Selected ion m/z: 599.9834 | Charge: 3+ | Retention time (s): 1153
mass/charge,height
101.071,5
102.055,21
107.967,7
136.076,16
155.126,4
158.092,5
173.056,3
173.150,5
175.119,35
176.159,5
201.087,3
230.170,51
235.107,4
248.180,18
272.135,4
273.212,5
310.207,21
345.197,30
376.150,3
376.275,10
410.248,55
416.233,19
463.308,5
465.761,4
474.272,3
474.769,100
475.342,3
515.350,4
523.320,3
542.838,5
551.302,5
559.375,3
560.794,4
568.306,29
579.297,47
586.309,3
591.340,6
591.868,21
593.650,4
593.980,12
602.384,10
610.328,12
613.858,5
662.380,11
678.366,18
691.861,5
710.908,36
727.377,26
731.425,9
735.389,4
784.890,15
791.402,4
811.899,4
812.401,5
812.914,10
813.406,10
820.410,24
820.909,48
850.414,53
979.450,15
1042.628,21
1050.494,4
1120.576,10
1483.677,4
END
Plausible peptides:
- (tmt)-DAYVGDEAQ(deam)SK(tmt)R	firm
Elemental formula: C71[13C]8H126N18[15N]2O27 | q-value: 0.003 | From protein: Skeletal muscle actin 1 (ActSK1, A0A0B5J9E4) | Location: 52-63
Marked peaks: y1 (175.12); y3++ (310.21); y5++ (410.25); y6++ (474.77); y8 (1120.58); y8++ (560.79); y9++ (610.33); y10++ (691.86); y11++ (727.38); b1 (345.20); b2 (416.23); b3 (579.30); b4 (678.37); b5 (735.39); b6 (850.41); b7 (979.45); b8 (1050.49); y1-NH3 (158.09); y2-NH3 (515.35); y3-NH3 (602.38); y4-NH3 (731.43); y6-H2O++ (465.76); a3 (551.30); prec-H2O+++ (593.98); internal GD (173.06); internal EA (201.09); internal AY (235.11); imm E (102.06); imm Y (136.08); tag ion (230.17)

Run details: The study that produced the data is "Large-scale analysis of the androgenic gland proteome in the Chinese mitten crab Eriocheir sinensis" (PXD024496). Material from Eriocheir sinensis was analysed. Recorded for this sample: material: androgenic gland. Digest: trypsin. The instrument in this experiment was Q Exactive HF; ions were fragmented by HCD.